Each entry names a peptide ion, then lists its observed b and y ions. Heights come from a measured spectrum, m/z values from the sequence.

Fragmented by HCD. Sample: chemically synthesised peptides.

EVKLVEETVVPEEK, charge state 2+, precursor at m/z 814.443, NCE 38
1. 147.113:70 y1
2. 229.118:70 b2
3. 276.155:250 y2
4. 357.213:50 b3
5. 405.198:50 y3
6. 470.297:170 b4
7. 502.251:999 y4
8. 569.366:40 b5
9. 601.319:130 y5
10. 698.408:10 b6
11. 700.388:60 y6
12. 801.435:30 y7
13. 928.499:10 b8
14. 930.478:30 y8
15. 1027.567:10 b9
16. 1059.520:40 y9
17. 1158.589:50 y10
18. 1271.673:20 y11

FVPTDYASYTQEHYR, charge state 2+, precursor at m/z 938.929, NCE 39
1. 175.119:300 y1
2. 247.144:30 b2
3. 338.182:250 y2
4. 475.241:420 y3
5. 604.284:180 y4
6. 732.342:200 y5
7. 833.390:490 y6
8. 996.453:410 y7
9. 1083.485:999 y8
10. 1154.522:729 y9
11. 1317.586:519 y10
12. 1432.613:260 y11
13. 1533.661:240 y12
14. 1630.713:130 y13

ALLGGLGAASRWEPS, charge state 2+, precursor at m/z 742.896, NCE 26
1. 106.050:20 y1
2. 185.128:200 b2
3. 203.103:999 y2
4. 298.213:80 b3
5. 332.145:40 y3
6. 355.234:50 b4
7. 412.255:230 b5
8. 484.288:10 b11^2+
9. 525.340:210 b6
10. 577.327:20 b12^2+
11. 582.361:70 b7
12. 594.294:10 y12^2+
13. 641.849:150 b13^2+
14. 650.836:90 y13^2+
15. 653.398:140 b8
16. 674.326:40 y5
17. 690.375:20 b14^2+
18. 724.435:50 b9
19. 761.358:100 y6
20. 832.395:130 y7
21. 903.432:90 y8
22. 960.453:390 y9
23. 967.568:40 b11
24. 1073.537:50 y10
25. 1130.559:70 y11
26. 1153.648:50 b12
27. 1187.580:170 y12
28. 1282.690:400 b13
29. 1300.664:40 y13

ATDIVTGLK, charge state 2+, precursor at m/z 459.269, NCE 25
1. 147.113:30 y1
2. 173.092:360 b2
3. 288.119:120 b3
4. 317.218:50 y3
5. 401.203:40 b4
6. 418.266:130 y4
7. 423.750:110 y8^2+
8. 500.271:20 b5
9. 517.334:330 y5
10. 630.419:250 y6
11. 745.445:999 y7
12. 846.493:110 y8

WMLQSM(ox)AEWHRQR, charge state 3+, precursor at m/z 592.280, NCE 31
1. 175.119:90 y1
2. 303.178:20 y2
3. 318.127:190 b2
4. 391.712:50 y5^2+
5. 431.211:30 b3
6. 456.233:20 y6^2+
7. 491.752:30 y7^2+
8. 559.270:20 b4
9. 565.270:140 y8^2+
10. 608.786:250 y9^2+
11. 646.302:10 b5
12. 672.815:310 y10^2+
13. 729.357:999 y11^2+
14. 794.877:420 y12^2+

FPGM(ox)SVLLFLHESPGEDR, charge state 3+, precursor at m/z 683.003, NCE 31
1. 175.119:355 y1
2. 245.128:186 b2
3. 287.135:17 y5^2+
4. 290.146:288 y2
5. 302.150:135 b3
6. 449.185:102 b4
7. 463.702:677 y8^2+
8. 476.210:17 y4
9. 520.244:169 y9^2+
10. 573.263:559 y5
11. 593.778:186 y10^2+
12. 629.836:135 b11^2+
13. 635.286:68 b6
14. 650.320:152 y11^2+
15. 660.295:999 y6
16. 694.358:135 b12^2+
17. 706.862:271 y12^2+
18. 737.874:68 b13^2+
19. 748.370:102 b7
20. 756.396:119 y13^2+
21. 789.337:897 y7
22. 799.912:389 y14^2+
23. 861.454:322 b8
24. 873.430:119 y15^2+
25. 879.432:34 b16^2+
26. 901.941:423 y16^2+
27. 926.396:796 y8
28. 950.467:102 y17^2+
29. 1008.522:135 b9
30. 1039.480:288 y9
31. 1121.606:102 b10
32. 1186.549:220 y10
33. 1299.633:85 y11
34. 1412.717:85 y12

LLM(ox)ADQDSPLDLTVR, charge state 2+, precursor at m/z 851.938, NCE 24
1. 175.119:160 y1
2. 227.175:130 b2
3. 274.187:150 y2
4. 374.211:519 b3
5. 375.235:420 y3
6. 445.248:190 b4
7. 488.319:300 y4
8. 560.275:300 b5
9. 603.346:220 y5
10. 629.817:10 y11^2+
11. 688.333:190 b6
12. 716.430:30 y6
13. 738.854:999 y13^2+
14. 795.396:200 y14^2+
15. 803.360:240 b7
16. 813.483:809 y7
17. 890.392:200 b8
18. 900.515:639 y8
19. 987.445:10 b9
20. 1015.542:599 y9
21. 1100.529:60 b10
22. 1143.600:410 y10
23. 1215.556:110 b11
24. 1258.627:500 y11
25. 1328.640:90 b12
26. 1329.664:719 y12
27. 1429.688:20 b13
28. 1476.700:130 y13
29. 1528.756:30 b14